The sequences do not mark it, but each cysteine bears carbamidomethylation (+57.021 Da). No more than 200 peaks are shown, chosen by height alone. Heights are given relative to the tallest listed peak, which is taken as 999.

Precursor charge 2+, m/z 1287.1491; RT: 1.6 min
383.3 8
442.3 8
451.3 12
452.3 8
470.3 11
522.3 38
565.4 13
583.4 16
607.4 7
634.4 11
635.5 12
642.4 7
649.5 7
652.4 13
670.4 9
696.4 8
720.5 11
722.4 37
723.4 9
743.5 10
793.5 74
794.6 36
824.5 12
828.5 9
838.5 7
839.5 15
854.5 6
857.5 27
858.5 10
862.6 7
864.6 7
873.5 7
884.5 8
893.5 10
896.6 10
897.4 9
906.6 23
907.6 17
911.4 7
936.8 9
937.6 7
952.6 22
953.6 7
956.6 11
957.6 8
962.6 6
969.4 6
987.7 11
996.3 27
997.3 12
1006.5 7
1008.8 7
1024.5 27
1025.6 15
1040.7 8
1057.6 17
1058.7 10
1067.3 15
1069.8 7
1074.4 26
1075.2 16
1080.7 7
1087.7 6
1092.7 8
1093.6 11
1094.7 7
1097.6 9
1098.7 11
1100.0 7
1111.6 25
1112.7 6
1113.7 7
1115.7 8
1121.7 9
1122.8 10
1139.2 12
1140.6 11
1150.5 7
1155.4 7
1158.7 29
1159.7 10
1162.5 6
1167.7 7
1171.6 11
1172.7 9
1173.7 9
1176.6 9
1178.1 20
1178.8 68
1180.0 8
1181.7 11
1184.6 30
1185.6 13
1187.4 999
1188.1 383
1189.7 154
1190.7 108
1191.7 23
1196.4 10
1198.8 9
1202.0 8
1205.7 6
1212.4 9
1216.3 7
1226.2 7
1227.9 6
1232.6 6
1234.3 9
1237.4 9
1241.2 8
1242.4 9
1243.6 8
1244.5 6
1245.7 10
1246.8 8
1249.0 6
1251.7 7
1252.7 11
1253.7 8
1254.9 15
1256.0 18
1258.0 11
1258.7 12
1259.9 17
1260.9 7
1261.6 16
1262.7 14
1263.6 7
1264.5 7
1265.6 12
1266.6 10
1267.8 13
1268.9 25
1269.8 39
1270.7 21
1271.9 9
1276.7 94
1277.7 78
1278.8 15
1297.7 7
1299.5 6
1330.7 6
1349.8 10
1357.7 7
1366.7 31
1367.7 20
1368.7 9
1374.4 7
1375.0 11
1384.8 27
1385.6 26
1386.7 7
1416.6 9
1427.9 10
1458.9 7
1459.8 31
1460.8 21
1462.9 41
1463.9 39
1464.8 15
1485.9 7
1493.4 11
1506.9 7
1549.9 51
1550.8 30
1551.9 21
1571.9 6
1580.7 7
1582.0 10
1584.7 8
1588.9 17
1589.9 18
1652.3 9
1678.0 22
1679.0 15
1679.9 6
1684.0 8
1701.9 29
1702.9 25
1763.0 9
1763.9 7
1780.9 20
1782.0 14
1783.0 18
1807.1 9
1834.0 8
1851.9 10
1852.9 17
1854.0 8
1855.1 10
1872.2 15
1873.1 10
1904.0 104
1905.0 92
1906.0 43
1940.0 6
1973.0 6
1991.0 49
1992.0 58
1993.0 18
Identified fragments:
522.3	y_4
722.4	y_6
723.4	y_6 isotope
793.5	y_7
794.6	y_7 isotope
906.6	y_8
907.6	y_8 isotope
952.6	y_16++
1024.5	b_10
1025.6	b_10 isotope
1111.6	b_11
1112.7	b_11 isotope
1187.4	y_21++
1189.7	y_10
1190.7	y_10 isotope
1276.7	y_11
1277.7	y_11 isotope
1366.7	b_13-H2O
1384.8	b_13
1385.6	b_13 isotope
1462.9	y_12
1463.9	y_12 isotope
1549.9	y_13
1550.8	y_13 isotope
1678.0	y_14
1679.0	y_14 isotope
1780.9	b_16
1782.0	b_16 isotope
1904.0	y_16
1905.0	y_16 isotope
1991.0	y_17
1992.0	y_17 isotope
Call: TVPEGVSPEQSWSPWIASLAIYR (99%)
PTMs: none
Calculated monoisotopic mass: 2572.2962 Da
Precursor error: -4.9 ppm
Share of listed intensity explained: 51%
Cleavages seen: 12 of 22

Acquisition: Cleavage enzyme: trypsin. Spectra were acquired on LTQ Orbitrap Velos. Fragment masses are of low resolution, good to about 0.5 m/z.